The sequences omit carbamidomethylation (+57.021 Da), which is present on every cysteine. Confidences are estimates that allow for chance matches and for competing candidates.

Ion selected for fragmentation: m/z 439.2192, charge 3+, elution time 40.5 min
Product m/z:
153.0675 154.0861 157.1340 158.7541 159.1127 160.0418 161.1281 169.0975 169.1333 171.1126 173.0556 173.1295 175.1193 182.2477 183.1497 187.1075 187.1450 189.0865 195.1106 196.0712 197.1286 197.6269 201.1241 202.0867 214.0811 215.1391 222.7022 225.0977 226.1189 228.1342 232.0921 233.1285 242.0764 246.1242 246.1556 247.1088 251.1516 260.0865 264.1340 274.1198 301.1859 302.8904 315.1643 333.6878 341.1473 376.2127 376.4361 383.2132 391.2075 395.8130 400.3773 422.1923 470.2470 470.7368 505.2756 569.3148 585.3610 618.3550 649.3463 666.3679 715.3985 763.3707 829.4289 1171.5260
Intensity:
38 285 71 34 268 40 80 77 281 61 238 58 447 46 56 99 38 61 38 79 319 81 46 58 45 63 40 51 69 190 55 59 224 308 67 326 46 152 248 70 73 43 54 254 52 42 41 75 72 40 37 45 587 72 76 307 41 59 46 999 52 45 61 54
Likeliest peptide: DGSVQYPVSHAR
Reliability: 99%
Other candidates: none found
Calculated monoisotopic mass: 1314.6317 Da
Precursor mass error: +3.1 ppm
Share of listed intensity explained: 61%
Protein's organism: Mus musculus
Stretches of unproven order: D1-G2, V4-Q5
Peaks accounted for: 159.11 SV-CO internal, 169.10 SV-H2O internal, 169.13 PV-CO internal, 173.06 b2, 175.12 y1, 187.11 SV internal, 197.13 PV internal, 225.10 SH internal, 228.13 VQ internal, 232.09 a3, 242.08 b3-H2O, 246.16 y2, 260.09 b3, 315.16 SVQ internal, 333.69 y6++, 341.15 b4-H2O, 383.21 y3, 470.25 y4, 470.74 y8-NH3++, 569.31 y5, 649.35 y6-NH3, 666.37 y6, 829.43 y7

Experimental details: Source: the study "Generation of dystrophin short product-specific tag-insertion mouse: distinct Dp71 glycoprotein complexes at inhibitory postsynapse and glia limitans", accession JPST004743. Sample organism: Mus musculus. Digest: trypsin. Mass spectrometer Q Exactive, fragmentation HCD.